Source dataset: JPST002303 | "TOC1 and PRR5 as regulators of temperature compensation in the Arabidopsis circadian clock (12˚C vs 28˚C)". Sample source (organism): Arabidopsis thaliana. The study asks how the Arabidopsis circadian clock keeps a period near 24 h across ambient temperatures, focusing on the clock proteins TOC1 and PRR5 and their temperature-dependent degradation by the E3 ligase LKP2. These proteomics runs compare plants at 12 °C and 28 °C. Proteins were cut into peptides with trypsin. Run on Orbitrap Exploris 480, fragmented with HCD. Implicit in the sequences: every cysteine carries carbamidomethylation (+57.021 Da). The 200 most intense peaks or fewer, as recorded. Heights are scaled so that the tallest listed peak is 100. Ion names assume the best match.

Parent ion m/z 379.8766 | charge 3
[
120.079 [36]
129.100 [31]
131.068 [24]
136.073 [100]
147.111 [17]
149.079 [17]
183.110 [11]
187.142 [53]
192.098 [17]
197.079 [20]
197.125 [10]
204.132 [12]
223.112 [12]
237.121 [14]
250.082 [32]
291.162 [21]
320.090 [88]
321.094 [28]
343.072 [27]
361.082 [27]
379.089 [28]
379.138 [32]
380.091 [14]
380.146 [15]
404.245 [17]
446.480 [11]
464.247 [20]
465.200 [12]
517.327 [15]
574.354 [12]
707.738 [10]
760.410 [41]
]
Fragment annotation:
y1 +K	147.111
y3 +EK	404.245
y4 +L	517.327
y5 +G	574.354
y7 +GE	760.410
y1-H2O	129.100
a2	237.121
immonium Y	136.073
Best match: YTLGEGLEKK - high
Chemical formula: C51H84N12O17; Calculated mass: 1136.6077 Da; Precursor mass error: +0.2 ppm; Intensity explained: 30%; Cleavages seen: 5 of 9